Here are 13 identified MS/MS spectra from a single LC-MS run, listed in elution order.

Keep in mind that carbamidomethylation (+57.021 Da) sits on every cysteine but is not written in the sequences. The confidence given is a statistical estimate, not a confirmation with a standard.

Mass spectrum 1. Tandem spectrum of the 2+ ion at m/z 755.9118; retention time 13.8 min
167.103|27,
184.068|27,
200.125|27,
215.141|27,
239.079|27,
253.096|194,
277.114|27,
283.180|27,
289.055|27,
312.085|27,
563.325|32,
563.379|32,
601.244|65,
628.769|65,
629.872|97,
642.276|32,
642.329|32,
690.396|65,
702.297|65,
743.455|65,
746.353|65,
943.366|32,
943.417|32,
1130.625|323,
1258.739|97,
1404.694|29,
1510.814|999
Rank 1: HDKPIVSANVFQR (good, 90%)
Calculated monoisotopic mass: 1509.8052 Da; Mass error: +2.5 ppm; Order not shown by the fragments: H1-D2, P4-V6, S7-R13
Labelled peaks:
- b2, 253.096
- y11^2+, 629.872
- b6, 690.396
- y10, 1130.625
- y11, 1258.739
- precursor, 1510.814

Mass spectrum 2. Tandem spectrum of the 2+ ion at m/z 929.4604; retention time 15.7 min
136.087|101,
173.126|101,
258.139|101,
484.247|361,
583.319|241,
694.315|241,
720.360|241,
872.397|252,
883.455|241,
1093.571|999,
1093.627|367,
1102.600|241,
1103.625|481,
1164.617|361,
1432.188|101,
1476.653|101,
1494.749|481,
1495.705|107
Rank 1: SLYGSDAAPLYHVHAEK (good, 90%)
Calculated monoisotopic mass: 1856.9057 Da; Mass error: +0.3 ppm; Order not shown by the fragments: S1-Y3, G4-A7, P9-L10, Y11-H12, H14-K17
Labelled peaks:
- a2, 173.126
- y4, 484.247
- y5, 583.319
- b7, 694.315
- y7, 883.455
- y9, 1093.571
- y10, 1164.617
- y14, 1494.749

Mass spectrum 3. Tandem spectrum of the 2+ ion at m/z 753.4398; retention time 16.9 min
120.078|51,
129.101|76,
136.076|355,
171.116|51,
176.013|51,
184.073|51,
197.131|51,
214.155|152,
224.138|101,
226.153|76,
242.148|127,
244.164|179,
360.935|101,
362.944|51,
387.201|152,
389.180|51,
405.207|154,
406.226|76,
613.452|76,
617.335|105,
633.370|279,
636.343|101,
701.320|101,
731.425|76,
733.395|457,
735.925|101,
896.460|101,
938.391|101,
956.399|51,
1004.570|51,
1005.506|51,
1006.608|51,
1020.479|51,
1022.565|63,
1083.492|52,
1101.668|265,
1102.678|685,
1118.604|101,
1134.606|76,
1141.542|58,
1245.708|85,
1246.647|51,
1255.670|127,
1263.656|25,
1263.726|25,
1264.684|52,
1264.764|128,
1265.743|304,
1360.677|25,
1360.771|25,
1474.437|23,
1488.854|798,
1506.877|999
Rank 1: QLYPYIDKIKPK (good, 90%)
Calculated monoisotopic mass: 1504.8654 Da; Mass error: -0.2 ppm; Order not shown by the fragments: Q1-L2, P4-I9, P11-K12
Labelled peaks:
- y1-18, 129.101
- imm(Y), 136.076
- a2, 214.155
- b2-18, 224.138
- y2-18, 226.153
- b2, 242.148
- y2, 244.164
- b3-18, 387.201
- b3, 405.207
- y9, 1101.668
- b9, 1134.606
- b10-17, 1245.708
- y11-17, 1360.771
Apparently also in the isolation window: TGHCAADGSVYNMYPGFKER, 3+, precursor 754.00. Ions: y5 636.343, y6 733.395, y7 896.460, y9 1141.542

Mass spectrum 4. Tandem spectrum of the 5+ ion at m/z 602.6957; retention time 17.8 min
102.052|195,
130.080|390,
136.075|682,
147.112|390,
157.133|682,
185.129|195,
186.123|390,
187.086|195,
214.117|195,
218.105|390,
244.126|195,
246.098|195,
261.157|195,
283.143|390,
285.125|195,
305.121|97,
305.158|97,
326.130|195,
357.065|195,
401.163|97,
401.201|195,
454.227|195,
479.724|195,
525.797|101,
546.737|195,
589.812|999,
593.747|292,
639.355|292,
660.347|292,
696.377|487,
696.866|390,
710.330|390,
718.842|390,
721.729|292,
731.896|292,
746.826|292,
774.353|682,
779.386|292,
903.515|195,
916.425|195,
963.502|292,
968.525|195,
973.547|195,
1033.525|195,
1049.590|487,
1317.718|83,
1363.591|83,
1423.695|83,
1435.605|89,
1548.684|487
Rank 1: AIYDHKEHFYDQANVELNRNEIYK (good, 90%)
Calculated monoisotopic mass: 3008.4417 Da; Mass error: +0.1 ppm; Order not shown by the fragments: A1-I2, Y3-D11, L17-Y23
Labelled peaks:
- imm(Y), 136.075
- y1, 147.112
- a2, 157.133
- b2, 185.129
- y9^2+, 589.812
- y10^2+, 639.355
- y11^2+, 696.377
- b11^2+, 710.330
- y12^2+, 731.896
- b12^2+, 774.353
- b15^2+, 916.425
- y8, 1049.590
- b23-17^2+, 1423.695

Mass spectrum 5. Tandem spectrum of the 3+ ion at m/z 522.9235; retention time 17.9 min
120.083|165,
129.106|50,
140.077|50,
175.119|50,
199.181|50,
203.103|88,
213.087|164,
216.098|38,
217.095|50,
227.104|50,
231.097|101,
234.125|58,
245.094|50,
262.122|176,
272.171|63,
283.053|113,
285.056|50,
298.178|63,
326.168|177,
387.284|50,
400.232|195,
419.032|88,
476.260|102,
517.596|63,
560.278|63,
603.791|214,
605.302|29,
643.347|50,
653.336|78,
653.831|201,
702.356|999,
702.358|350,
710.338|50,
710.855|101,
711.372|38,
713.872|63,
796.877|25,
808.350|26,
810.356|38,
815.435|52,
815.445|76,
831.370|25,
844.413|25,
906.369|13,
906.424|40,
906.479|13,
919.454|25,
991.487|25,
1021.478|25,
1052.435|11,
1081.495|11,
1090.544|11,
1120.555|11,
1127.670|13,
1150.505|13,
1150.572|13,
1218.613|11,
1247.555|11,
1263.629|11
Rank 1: FNVSEAFEKDPQR (firm, 99%)
Calculated monoisotopic mass: 1565.7474 Da; Mass error: +0.8 ppm; Order not shown by the fragments: E5-A6, F7-E8, K9-D10, P11-Q12
Labelled peaks:
- imm(F), 120.083
- y1, 175.119
- a2, 234.125
- b2-17, 245.094
- b2, 262.122
- y3, 400.232
- y9^2+, 560.278
- y10^2+, 603.791
- y5, 643.347
- y11^2+, 653.336
- y12^2+, 710.338
- y7, 919.454
- b10-17, 1150.505
- b11-17, 1247.555

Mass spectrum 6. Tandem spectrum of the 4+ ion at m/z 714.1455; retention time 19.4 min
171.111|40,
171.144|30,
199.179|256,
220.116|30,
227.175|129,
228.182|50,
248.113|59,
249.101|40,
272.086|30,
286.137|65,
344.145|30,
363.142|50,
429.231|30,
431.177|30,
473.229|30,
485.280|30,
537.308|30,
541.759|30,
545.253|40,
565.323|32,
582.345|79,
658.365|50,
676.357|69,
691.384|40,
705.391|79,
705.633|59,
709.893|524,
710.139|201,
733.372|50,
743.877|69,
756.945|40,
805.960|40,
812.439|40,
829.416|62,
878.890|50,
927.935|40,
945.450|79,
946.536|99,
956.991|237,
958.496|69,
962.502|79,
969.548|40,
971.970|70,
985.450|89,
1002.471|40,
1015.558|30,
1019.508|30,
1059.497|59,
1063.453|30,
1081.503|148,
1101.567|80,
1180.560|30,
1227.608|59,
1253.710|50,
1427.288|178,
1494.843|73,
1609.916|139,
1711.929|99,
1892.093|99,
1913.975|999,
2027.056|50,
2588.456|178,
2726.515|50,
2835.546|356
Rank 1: QHNLTRPDGPKPVVSFIAGVSAPPGRR (good, 90%)
Calculated monoisotopic mass: 2852.5522 Da; Mass error: +0.3 ppm; Order not shown by the fragments: Q1-H2, N3-D8, P10-K11, V13-V20, S21-A22, P23-R27
Labelled peaks:
- b2-18, 248.113
- b2-17, 249.101
- b3-17, 363.142
- b8-17^2+, 473.229
- y16^3+, 537.308
- y5-17, 565.323
- y5, 582.345
- b20^3+, 705.391
- precursor-17^4+, 709.893
- precursor-17^4+ 13C, 710.139
- b6-17, 733.372
- y15^2+, 756.945
- b8-17, 945.450
- y19^2+, 946.536
- b9-17, 1002.471
- b9, 1019.508
- b11-17, 1227.608
- precursor^2+, 1427.288
- y15-18, 1494.843
- y16, 1609.916
- y19, 1892.093
- y25, 2588.456

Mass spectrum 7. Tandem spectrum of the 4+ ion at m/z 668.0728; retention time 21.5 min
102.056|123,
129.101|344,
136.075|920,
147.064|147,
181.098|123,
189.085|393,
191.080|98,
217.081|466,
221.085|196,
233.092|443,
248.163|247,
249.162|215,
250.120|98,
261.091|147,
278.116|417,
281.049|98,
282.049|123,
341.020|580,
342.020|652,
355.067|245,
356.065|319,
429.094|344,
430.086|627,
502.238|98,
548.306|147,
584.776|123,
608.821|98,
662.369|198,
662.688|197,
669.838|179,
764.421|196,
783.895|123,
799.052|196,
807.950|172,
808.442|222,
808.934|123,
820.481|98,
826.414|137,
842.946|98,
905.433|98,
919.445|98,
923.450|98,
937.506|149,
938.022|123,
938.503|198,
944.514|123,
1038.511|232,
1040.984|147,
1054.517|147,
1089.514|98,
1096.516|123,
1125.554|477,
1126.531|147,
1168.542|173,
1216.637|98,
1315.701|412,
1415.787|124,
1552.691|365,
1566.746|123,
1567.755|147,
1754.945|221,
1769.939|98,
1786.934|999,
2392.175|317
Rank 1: YNPTIHEFTPMNVSTEQEFTKR (good, 90%)
Calculated monoisotopic mass: 2668.2592 Da; Mass error: +1.1 ppm; Order not shown by the fragments: Y1-N2, P3-I5, H6-T9, P10-M11, N12-V13, T15-E16, Q17-R22
Labelled peaks:
- imm(E), 102.056
- imm(Y), 136.075
- a2, 250.120
- b2-17, 261.091
- b2, 278.116
- y5-18, 662.369
- y11^2+, 669.838
- y13^2+, 783.895
- y6, 808.442
- y7-18, 919.445
- y8, 1038.511
- y17^2+, 1040.984
- y9, 1125.554
- y13, 1566.746
- y13 13C, 1567.755
- y20, 2392.175

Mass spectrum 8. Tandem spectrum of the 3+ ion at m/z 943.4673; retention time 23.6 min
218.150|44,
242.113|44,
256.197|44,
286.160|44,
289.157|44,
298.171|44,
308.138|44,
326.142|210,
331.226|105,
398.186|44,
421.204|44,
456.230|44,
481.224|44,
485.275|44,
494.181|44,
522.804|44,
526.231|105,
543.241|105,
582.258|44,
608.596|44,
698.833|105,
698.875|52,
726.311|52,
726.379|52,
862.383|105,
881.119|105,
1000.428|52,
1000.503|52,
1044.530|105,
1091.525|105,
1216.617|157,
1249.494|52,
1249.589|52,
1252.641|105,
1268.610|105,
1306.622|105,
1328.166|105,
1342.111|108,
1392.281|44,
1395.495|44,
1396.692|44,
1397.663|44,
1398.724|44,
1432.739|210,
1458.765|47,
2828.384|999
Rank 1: TSHAESLKDQLGEPYQHFNISDLAK (good, 90%)
Calculated monoisotopic mass: 2827.3777 Da; Mass error: +0.8 ppm; Order not shown by the fragments: T1-H3, S6-E13, P14-Q16, H17-D22, A24-K25
Labelled peaks:
- y2, 218.150
- b3-18, 308.138
- b3, 326.142
- internal-LKDQ, 485.275
- b5, 526.231
- b13^2+, 698.833
- y9, 1044.530
- y21^2+, 1216.617
- b22^2+, 1249.589
- b13, 1396.692
- y12, 1432.739
- precursor, 2828.384

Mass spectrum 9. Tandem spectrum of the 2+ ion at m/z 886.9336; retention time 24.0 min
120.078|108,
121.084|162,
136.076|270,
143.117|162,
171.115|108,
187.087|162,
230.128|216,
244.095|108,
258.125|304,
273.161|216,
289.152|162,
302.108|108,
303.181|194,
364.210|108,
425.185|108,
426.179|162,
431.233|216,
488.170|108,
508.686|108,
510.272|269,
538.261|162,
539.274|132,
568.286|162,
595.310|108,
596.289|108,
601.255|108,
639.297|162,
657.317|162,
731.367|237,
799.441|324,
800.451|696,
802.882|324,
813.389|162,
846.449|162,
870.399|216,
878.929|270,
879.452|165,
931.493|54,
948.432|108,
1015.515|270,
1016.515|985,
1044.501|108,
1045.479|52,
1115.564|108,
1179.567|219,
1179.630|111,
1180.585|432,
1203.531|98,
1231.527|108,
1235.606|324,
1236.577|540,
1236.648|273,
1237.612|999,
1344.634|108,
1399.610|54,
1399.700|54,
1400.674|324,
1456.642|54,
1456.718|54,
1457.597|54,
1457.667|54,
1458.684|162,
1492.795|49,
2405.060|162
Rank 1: GIFGYGYESPSAIQQR (good, 90%)
Calculated monoisotopic mass: 1771.8529 Da; Mass error: -0.2 ppm; Order not shown by the fragments: G1-I2, F3-Y5, G6-Y7, E8-S9, P10-I13, Q15-R16
Labelled peaks:
- imm(Y), 136.076
- a2, 143.117
- b2, 171.115
- y2, 303.181
- y3, 431.233
- a5, 510.272
- b5, 538.261
- y7, 799.441
- y9, 1015.515
- y11, 1235.606

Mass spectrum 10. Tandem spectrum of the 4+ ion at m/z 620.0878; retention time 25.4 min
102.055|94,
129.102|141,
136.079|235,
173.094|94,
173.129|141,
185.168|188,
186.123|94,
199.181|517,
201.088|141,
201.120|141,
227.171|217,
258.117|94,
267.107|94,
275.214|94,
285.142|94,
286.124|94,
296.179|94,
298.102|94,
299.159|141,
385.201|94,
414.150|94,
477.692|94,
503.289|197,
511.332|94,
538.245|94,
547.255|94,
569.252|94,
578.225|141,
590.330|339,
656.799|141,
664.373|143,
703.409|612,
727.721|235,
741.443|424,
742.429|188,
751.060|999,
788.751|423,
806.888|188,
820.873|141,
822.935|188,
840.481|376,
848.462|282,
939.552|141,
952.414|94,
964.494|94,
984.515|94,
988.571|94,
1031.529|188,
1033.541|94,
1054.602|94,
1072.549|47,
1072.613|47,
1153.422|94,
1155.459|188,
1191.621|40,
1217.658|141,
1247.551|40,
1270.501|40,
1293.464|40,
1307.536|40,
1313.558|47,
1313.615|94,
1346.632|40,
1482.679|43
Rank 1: LLANVLEKSEYYDVVSEIHKK (good, 90%)
Calculated monoisotopic mass: 2476.3213 Da; Mass error: +0.3 ppm; Order not shown by the fragments: A3-V5, L6-Y11, V15-I18, H19-K21
Labelled peaks:
- imm(E), 102.055
- y1-18, 129.102
- a2, 199.181
- b5, 511.332
- y19^3+, 751.060
- y20^3+, 788.751
- y7, 840.481
- y8, 939.552
- b18^2+, 1033.541
- y9, 1054.602
- y10, 1217.658

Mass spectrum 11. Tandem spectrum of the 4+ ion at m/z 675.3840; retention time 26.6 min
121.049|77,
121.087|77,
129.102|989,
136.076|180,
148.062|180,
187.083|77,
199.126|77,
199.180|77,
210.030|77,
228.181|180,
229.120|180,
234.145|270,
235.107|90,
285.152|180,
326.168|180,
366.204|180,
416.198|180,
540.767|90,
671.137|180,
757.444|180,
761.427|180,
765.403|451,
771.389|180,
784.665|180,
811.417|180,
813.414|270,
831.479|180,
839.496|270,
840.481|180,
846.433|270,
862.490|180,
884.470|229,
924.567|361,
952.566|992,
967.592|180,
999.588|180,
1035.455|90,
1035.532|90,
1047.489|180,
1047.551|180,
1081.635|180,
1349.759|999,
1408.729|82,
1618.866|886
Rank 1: LTSRPGLNLKPIDFESVKQDLISK (good, 90%)
Calculated monoisotopic mass: 2697.5065 Da; Mass error: +0.1 ppm; Order not shown by the fragments: T2-L9, P11-I12, D13-V17, K18-I22, S23-K24
Labelled peaks:
- y1-18, 129.102
- y2, 234.145
- precursor-17^4+, 671.137
- y7, 831.479
- y23^3+, 862.490
- a9, 924.567
- b9, 952.566
- y9-18, 999.588
- precursor^2+, 1349.759
- y12, 1408.729
- y14, 1618.866

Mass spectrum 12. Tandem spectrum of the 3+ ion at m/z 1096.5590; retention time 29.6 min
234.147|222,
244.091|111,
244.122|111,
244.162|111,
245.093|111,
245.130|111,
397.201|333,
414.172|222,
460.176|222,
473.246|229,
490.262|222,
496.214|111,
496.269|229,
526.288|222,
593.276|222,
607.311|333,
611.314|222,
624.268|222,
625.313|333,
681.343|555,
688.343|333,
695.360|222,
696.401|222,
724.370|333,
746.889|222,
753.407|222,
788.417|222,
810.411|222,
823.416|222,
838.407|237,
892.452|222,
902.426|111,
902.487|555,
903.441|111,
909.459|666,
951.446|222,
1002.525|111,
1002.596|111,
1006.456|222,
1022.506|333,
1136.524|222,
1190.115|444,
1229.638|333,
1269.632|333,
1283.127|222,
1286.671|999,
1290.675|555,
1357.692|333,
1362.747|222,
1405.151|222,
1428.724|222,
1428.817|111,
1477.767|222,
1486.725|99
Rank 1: EVPLGEVNAPAGGVAGNAGAQAAGDLVNQAVQQSK (good, 90%)
Calculated monoisotopic mass: 3286.6542 Da; Mass error: +0.3 ppm; Order not shown by the fragments: E1-G5, P10-V14, A15-Q21, D25-N28, Q29-V31, S34-K35
Labelled peaks:
- y2, 234.147
- internal-AGD, 244.091
- y4, 490.262
- b5, 496.269
- b6-18, 607.311
- b6, 625.313
- b7, 724.370
- y7, 788.417
- b8, 838.407
- b9-17, 892.452
- b9, 909.459
- y26^2+, 1190.115
- y11, 1229.638
- y12-17, 1269.632
- y12, 1286.671
- b14, 1290.675
- y13, 1357.692
- y14, 1428.724

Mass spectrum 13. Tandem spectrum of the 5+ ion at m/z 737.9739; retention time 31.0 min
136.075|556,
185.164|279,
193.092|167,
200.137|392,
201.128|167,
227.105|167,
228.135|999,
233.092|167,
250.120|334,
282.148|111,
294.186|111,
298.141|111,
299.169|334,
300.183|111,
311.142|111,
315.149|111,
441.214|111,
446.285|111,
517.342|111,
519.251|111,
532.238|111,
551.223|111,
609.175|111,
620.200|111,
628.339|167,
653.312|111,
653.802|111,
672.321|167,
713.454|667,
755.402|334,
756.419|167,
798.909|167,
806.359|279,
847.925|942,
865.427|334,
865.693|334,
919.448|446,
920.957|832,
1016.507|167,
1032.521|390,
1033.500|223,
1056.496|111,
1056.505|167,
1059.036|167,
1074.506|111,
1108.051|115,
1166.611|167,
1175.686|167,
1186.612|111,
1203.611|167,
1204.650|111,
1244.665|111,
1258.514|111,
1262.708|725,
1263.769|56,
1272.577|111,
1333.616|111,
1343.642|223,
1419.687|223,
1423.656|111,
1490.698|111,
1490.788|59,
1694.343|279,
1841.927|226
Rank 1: NLAPEVDNAKFEEIFKPFGPVTSVHLETDQEGK (good, 90%)
Calculated monoisotopic mass: 3684.8312 Da; Mass error: +0.5 ppm; Order not shown by the fragments: N1-L2, P4-K16, P17-F18, G19-V21, T22-V24, E27-K33
Labelled peaks:
- a2, 200.137
- b2, 228.135
- b3-17, 282.148
- internal-APE, 298.141
- b3, 299.169
- y12^2+, 672.321
- y15^2+, 798.909
- y7, 806.359
- y8, 919.448
- y17^2+, 920.957
- y9, 1056.496
- y12, 1343.642
- y30^2+, 1694.343

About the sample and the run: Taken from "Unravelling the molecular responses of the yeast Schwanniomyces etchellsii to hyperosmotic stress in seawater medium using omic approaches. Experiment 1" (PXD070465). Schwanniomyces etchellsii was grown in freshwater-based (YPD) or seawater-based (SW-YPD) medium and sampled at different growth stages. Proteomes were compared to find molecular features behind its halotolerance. Sample details: organism: Schwanniomyces etchellsii; strain: CECT 11406; material: yeast cells. The peptides result from digestion with trypsin. Data acquired on TripleTOF 6600+.